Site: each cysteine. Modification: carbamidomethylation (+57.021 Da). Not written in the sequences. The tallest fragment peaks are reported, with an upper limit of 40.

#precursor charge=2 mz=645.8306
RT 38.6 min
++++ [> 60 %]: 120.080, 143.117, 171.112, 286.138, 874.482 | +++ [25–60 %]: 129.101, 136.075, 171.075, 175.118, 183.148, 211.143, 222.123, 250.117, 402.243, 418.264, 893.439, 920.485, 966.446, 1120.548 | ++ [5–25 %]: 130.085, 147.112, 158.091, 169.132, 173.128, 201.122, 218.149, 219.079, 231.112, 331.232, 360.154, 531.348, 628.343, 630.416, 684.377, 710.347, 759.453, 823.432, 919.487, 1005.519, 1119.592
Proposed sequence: GLDMN[Deamidated]EVLSLAK
Estimated probability: 99%
Calculated mass: 1289.6537 Da
Mass error: -5.5 ppm
Intensity explained: 48%
Bonds covered: 10 of 11
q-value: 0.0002
Protein: Glu/Leu/Phe/Val dehydrogenase, C terminal (Fjoh_0457, A5FMS4)
Location: 49-60
Observed mass: 1289.647 Da
Order taken from the database: G1-L2
Identified fragments: y1 at 147.112, y2 at 218.149, y3 at 331.232, y4 at 418.264, y5 at 531.348, y6 at 630.416, y7 at 759.453, y8 at 874.482, y9 at 1005.519, y10 at 1120.548, b2 at 171.112, b3 at 286.138, y1-H2O at 129.101, y1-NH3 at 130.085, y2-NH3 at 201.122, a2 at 143.117, internal-LDM at 360.154

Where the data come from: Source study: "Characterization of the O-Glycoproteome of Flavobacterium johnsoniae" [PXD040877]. Origin (species): Flavobacterium johnsoniae UW101. Recorded for this sample: strain: UW101; material: soluble fraction; extract: SDS-PAGE gel bands, trypsin digest. The proteins had been digested by trypsin. Instrument = Orbitrap Fusion Lumos.